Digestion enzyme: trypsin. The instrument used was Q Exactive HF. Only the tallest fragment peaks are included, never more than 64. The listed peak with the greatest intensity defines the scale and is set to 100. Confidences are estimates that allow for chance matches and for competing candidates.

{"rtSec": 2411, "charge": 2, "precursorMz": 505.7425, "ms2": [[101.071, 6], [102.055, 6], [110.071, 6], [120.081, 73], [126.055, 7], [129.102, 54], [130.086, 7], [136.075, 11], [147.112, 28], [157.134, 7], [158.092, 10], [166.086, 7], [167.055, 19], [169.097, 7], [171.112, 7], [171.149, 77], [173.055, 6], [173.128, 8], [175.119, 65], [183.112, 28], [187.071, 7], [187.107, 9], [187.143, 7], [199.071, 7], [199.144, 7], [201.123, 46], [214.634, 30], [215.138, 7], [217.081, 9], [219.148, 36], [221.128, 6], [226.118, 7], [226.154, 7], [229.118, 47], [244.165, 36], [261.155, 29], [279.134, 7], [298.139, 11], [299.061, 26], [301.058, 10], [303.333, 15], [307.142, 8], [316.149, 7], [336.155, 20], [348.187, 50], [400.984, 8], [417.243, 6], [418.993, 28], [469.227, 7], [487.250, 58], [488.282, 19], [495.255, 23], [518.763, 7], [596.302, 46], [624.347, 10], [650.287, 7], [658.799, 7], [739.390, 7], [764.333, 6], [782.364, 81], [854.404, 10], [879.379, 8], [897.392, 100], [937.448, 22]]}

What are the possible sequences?
IDGETFSGGK (0.99)

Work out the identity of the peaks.
147.112,y1
261.155,y3
348.187,y4
495.255,y5
596.302,y6
782.364,y8
897.392,y9
229.118,b2
129.102,y1-18
130.086,y1-17
187.107,y2-17
879.379,y9-18
201.123,a2
173.055,DG internal
187.071,GE internal
336.155,TFS internal
102.055,imm(E)
120.081,imm(F)